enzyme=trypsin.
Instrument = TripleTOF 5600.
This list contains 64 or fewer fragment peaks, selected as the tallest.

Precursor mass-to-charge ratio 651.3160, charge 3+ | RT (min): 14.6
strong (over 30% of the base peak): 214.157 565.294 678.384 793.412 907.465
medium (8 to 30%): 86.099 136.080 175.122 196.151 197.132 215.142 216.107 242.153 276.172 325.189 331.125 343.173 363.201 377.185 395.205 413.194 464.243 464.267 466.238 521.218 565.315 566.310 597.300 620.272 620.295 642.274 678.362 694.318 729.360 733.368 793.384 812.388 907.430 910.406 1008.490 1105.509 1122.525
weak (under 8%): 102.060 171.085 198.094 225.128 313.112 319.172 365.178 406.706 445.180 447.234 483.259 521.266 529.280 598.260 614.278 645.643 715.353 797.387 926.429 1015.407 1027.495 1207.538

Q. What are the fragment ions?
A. y1 +R (175.122); y2 +T (276.172); y3 +S (363.201); y4 +T (464.243); y5 +T (565.294); y6 +I (678.384); y7 +D (793.412); y8 +N (907.465); y9 +T (1008.490); y10 +N (1122.525); b2 +QL (242.153); b7 (729.360); y10-17 (1105.509); b2-17 (225.128); b3-18 (325.189); b5-18 (483.259); b6-18 (597.300); b8-18 (812.388); b9-18 (926.429); b10-18 (1027.495); a2 (214.157); parent-17^3 (645.643); internal-LT-18 (197.132); internal-LT (215.142); internal-TND (331.125); imm. L/I (86.099)

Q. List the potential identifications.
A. QLTSANNTNTNDITTSTR
Estimated confidence: 99%

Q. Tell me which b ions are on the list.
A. b2 and b7.